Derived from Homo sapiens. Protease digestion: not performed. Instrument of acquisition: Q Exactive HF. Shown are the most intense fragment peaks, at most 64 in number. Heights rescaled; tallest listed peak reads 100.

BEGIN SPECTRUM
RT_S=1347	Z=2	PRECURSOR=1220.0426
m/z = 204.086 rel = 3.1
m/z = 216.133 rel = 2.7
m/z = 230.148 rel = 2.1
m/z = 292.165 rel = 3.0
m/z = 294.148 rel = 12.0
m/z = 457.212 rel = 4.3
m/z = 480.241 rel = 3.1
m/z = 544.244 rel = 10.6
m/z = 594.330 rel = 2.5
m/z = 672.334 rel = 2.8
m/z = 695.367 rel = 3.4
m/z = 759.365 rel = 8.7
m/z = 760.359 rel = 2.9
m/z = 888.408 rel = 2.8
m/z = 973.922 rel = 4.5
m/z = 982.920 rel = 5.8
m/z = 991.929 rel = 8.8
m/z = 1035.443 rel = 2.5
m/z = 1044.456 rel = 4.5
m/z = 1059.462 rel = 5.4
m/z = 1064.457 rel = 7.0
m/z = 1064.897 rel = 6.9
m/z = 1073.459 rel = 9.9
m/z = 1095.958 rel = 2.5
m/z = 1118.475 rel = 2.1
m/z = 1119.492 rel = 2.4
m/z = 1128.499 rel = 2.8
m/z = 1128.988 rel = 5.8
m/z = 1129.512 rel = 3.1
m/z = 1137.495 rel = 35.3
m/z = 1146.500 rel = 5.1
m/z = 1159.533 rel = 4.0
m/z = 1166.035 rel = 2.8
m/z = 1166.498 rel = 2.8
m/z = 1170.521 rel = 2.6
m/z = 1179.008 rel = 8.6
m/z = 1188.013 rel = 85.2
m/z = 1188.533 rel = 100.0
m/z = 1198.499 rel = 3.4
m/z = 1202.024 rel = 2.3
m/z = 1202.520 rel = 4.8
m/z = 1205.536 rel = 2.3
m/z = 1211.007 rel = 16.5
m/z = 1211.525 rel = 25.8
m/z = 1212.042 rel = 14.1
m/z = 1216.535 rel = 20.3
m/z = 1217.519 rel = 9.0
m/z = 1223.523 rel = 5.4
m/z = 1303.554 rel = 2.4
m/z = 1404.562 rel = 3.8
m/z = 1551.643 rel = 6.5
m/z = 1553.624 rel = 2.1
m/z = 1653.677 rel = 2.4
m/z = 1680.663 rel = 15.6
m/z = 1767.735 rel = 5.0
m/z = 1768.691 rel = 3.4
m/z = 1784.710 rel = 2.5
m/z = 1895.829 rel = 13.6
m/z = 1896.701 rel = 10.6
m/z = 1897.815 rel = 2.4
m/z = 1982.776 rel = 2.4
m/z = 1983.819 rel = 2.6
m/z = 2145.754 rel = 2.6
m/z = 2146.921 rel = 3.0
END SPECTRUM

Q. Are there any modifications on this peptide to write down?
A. Yes, it carries oxidation on M21.

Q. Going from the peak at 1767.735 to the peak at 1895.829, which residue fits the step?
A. The match is lysine (K): gap 128.094, residue mass 128.095.

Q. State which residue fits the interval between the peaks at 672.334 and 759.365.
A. Between the peaks lies a gap of 87.031, matching serine (S), for which the residue mass is 87.032.

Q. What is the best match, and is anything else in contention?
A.
1. FTSSTSYNRGDSTFESKSYKM[Oxidation], confident

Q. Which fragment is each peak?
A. 294.148 y2, 457.212 y3, 544.244 y4, 672.334 y5, 759.365 y6, 888.408 y7, 1095.958 y19^2, 1146.500 y20^2, 1044.456 b9, 1216.535 b11, 1303.554 b12, 1551.643 b14, 1767.735 b16, 1895.829 b17, 991.929 b18^2, 1073.459 b19^2, 230.148 y2-CH4SO, 480.241 y4-CH4SO, 695.367 y6-CH4SO, 1119.492 y9-NH3, 1205.536 y10-H2O, 1897.815 y16-H2O, 1137.495 y20-H2O^2, 1198.499 b11-H2O, 982.920 b18-H2O^2, 1064.457 b19-H2O^2, 1128.499 b20-H2O^2, 1128.988 b20-NH3^2, 1211.007 precursor-H2O^2, 1211.525 precursor-NH3^2

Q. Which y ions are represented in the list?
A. y2, y3, y4, y5, y6, y7, y19 and y20.

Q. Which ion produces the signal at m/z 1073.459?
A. That peak, m/z 1073.459, is b19^2: the first 19 residues (FTSSTSYNRGDSTFESKSY), charge 2+.

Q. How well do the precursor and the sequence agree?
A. The m/z calculates to 1220.0421, so the error is +0.4 ppm.